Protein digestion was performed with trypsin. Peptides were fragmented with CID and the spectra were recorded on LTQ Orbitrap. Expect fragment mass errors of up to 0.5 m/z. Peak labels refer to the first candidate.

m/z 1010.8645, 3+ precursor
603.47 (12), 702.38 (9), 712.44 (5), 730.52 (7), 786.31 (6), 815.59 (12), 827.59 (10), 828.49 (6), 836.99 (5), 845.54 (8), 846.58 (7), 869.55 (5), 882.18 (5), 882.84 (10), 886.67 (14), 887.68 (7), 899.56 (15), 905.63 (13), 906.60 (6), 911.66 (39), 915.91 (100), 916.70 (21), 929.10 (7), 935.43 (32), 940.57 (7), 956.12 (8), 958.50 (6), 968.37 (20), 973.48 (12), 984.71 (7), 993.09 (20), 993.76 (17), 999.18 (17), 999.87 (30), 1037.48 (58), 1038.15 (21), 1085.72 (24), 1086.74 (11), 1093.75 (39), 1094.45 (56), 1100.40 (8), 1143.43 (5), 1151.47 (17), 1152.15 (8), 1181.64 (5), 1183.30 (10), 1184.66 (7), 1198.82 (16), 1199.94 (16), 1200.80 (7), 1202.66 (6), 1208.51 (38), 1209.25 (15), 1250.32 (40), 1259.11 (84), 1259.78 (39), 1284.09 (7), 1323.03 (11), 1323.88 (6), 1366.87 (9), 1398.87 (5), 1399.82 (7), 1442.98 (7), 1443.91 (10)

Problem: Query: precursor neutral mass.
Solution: Computed: 3029.572 Da. Method: (m/z − 1.00728) × 3.

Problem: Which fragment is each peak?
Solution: y18^2+ 915.91, y25^2+ 1259.11, y21^2+ 1037.48, y22^2+ 1093.75, y24^2+ 1208.51, y10 1085.72, y23^2+ 1151.47, y11 1198.82, y8 886.67, y5 603.47, y7 815.59, y19^2+ or b20^2+ 973.48, y26^2+ 1323.03, y16-H2O^2+ or b8-H2O 827.59, y6 702.38, b8 845.54, b7 730.52, b12-NH3 1184.66, y8 isotope 887.68, b9-H2O 940.57, y15^2+ 786.31, b9 958.50, y8-NH3 869.55, b7-H2O 712.44, y13 1398.87

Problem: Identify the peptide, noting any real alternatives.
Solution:
#1 EVASKTNDIAGDGTTTATVLAQAIVREGNK, 0.99